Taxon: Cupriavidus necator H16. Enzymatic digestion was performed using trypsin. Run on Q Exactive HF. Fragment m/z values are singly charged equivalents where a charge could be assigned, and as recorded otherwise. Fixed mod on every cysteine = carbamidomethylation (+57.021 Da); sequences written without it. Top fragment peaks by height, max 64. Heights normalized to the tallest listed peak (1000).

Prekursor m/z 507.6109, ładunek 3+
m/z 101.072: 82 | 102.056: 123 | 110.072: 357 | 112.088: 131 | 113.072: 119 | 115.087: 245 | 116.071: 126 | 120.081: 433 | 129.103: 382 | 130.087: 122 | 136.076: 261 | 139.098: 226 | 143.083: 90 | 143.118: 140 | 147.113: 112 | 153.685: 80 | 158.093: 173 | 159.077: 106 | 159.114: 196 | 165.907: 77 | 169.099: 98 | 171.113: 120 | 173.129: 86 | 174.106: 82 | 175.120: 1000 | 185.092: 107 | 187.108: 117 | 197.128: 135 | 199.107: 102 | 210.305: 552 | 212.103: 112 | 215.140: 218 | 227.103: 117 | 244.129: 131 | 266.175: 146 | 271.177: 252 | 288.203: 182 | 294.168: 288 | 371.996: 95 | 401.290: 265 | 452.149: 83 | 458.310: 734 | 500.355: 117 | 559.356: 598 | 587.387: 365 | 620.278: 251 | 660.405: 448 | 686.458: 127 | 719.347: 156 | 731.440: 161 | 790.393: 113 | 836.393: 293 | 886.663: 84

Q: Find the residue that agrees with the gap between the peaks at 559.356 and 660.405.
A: Gap of 101.049 observed, consistent with residue mass 101.048 for threonine (T).

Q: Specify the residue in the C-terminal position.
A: Arginine (R)

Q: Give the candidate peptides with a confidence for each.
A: NPEHAAVAATTGILR
Assignment confidence: 99%
Other contenders: n/a

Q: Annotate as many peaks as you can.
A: 175.12: y1 | 288.20: y2 | 401.29: y3 | 458.31: y4 | 559.36: y5 | 660.41: y6 | 731.44: y7 | 212.10: b2 | 620.28: b6 | 719.35: b7 | 790.39: b8 | 158.09: y1-NH3 | 271.18: y2-NH3 | 115.09: internal AA-CO | 143.08: internal AA | 143.12: internal AV-CO | 159.08: internal TG | 171.11: internal AV | 199.11: internal PE-CO | 227.10: internal PE | 244.13: internal AAT | 102.06: imm E | 110.07: imm H | 112.09: imm R-NH3